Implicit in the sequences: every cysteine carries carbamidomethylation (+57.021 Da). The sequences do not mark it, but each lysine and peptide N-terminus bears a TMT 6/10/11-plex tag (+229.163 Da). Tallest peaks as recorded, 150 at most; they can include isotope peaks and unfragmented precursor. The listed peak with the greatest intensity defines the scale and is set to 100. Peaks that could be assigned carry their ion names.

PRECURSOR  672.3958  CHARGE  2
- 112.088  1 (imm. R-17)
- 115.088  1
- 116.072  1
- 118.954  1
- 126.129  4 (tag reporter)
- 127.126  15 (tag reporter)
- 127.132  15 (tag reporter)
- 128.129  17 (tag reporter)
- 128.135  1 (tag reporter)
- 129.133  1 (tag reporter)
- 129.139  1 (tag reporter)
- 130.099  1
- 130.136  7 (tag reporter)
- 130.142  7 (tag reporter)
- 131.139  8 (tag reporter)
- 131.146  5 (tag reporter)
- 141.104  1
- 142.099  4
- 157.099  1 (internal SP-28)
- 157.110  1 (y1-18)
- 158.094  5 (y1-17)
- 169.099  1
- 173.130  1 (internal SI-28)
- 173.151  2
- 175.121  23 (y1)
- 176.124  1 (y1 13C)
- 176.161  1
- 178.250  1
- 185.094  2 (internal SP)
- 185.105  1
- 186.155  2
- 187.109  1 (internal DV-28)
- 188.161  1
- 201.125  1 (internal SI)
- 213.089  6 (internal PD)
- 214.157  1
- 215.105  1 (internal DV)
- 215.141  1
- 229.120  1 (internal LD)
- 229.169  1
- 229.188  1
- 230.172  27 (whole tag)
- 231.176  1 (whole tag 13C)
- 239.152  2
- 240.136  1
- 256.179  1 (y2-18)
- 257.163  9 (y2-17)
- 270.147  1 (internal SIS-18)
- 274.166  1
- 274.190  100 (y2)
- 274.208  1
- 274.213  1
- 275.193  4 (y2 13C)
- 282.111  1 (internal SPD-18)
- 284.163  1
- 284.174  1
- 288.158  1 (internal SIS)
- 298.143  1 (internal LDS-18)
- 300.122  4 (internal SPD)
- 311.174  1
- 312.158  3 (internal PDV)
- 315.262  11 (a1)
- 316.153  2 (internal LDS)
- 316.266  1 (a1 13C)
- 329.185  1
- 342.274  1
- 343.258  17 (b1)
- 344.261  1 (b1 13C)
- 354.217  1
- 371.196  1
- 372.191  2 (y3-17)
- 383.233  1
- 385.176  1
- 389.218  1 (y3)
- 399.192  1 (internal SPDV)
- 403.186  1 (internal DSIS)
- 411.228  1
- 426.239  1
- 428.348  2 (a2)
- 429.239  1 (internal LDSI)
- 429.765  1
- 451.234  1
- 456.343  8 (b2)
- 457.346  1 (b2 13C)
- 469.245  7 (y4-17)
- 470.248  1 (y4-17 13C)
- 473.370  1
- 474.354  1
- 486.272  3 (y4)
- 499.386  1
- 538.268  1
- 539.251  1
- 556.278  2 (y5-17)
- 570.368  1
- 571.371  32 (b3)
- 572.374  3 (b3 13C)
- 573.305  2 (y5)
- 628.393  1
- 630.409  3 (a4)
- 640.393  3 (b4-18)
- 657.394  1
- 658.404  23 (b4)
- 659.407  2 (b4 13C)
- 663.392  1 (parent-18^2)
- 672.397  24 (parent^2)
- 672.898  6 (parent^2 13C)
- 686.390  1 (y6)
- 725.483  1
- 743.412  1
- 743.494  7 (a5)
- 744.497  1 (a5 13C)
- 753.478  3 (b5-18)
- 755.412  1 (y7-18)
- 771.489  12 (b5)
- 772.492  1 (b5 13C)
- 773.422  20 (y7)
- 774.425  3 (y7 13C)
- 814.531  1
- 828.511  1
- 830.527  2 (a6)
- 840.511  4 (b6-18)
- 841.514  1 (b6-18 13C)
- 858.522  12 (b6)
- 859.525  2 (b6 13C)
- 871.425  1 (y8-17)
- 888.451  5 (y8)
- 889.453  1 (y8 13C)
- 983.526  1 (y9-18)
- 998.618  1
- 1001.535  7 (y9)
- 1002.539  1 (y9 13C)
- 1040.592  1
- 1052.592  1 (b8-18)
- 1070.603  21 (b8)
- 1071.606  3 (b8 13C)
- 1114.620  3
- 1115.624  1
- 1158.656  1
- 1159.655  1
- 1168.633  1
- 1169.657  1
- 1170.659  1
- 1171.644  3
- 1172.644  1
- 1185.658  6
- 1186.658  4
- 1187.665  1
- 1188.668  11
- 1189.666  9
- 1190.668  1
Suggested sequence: LLDSISPDVR 0.99
PTMs: only the fixed ones; Elemental formula: C56[13C]4H103N14[15N]O19; Cleavages seen: 9 of 9; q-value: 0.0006; Source protein: [methyl-Co(III) glycine betaine-specific corrinoid protein]--tetrahydrofolate methyltransferase (mtgA, Q24SP6); Peptide ends: one end was not made by the enzyme; Residues whose order the peaks leave open: none

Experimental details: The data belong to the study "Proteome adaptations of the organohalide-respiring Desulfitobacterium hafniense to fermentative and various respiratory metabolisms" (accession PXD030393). The sample was prepared from Desulfitobacterium hafniense DCB-2. Conditions of this sample: strain: DCB-2; material: cells; extract: OFF-Gel peptide fraction; fraction: 01. Protein digestion was performed with trypsin. Acquired on Orbitrap Fusion Lumos with HCD.